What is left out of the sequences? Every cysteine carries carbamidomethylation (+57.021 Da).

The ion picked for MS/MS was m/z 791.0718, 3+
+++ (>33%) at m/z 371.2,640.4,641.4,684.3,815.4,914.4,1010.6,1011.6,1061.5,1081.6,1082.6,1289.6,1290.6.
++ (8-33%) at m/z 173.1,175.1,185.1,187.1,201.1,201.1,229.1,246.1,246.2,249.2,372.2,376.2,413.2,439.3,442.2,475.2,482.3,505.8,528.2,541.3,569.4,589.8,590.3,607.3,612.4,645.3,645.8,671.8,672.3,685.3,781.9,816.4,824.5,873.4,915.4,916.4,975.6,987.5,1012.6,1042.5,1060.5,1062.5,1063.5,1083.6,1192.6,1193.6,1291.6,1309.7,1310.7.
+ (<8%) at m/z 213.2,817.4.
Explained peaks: none made
Best hit: no reliable match
Measured neutral mass: 2370.194 Da

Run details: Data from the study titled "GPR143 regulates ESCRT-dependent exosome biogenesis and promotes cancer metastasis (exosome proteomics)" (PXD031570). Species: Homo sapiens. Experimental condition: strain: MCF7; material: exosomes. Measured on Q Exactive. Fragment m/z values are accurate only to about 0.5.